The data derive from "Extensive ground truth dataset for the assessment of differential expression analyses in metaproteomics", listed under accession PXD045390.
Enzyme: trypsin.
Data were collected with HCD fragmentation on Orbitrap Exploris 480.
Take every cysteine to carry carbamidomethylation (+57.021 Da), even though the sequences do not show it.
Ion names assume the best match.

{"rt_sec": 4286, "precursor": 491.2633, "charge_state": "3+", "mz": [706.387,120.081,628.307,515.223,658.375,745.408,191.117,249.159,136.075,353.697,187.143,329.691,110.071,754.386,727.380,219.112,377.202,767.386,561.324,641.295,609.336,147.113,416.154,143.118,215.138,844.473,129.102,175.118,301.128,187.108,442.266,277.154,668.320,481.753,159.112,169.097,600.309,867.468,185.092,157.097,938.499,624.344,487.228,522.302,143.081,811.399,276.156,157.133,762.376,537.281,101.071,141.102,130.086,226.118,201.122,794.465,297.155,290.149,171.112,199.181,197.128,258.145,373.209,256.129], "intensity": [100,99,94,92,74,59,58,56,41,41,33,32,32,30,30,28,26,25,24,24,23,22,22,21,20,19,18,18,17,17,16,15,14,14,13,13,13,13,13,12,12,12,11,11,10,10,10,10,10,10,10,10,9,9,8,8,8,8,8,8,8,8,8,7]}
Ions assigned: 628.307: b5; 515.223: b4; 658.375: y6; 745.408: y7; 136.075: immonium Y; 329.691: y6^2; 110.071: immonium H; 727.380: b6; 377.202: y3; 561.324: y5; 147.113: y1; 416.154: b3; 844.473: y8; 129.102: y1-H2O; 301.128: b2; 600.309: a5; 487.228: a4; 276.156: y2; 130.086: y1-NH3; 258.145: y2-H2O; 373.209: y7^2; 256.129: SPA internal
Ranking:
#1 HYDVIVSPAITEK - 99%
Theoretical neutral mass: 1470.7718 Da
Error: -2.6 ppm
Protein match: Large ribosomal subunit protein uL23 (rplW, Q1MID9)
Precursor neutral mass: 1470.768 Da
Stretches of unproven order: H1-Y2, A9-I10